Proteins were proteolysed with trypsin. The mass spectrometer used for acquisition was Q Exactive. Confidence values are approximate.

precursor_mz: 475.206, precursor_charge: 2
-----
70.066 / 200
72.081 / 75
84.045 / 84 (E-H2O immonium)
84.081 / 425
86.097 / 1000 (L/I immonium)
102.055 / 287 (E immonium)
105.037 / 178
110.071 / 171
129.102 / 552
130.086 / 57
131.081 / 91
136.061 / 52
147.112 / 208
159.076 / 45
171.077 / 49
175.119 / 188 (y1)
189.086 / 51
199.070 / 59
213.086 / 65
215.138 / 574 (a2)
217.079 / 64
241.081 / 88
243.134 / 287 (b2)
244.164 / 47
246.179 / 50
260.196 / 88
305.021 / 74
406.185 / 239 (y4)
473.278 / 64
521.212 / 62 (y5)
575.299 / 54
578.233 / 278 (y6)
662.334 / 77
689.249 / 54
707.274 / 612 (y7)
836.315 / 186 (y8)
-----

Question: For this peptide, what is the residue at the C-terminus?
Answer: Arginine, symbol R.

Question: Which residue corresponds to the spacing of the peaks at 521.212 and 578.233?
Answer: With a residue mass of 57.021, glycine (G) matches the gap of 57.021.

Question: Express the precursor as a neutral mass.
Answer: 948.397 Da, which is the difference m/z − 1.00728 multiplied by 2.

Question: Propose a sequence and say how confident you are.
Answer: {"LEEGDGCAR": 0.99}

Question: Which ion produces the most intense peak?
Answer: At m/z 86.097: L/I immonium, corresponding to the immonium ion of leucine or isoleucine.

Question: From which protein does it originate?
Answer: Alpha-adducin (ADD1, A0A1D5R5T2, Macaca mulatta), residues 680 to 688.

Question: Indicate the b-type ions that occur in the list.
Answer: b2.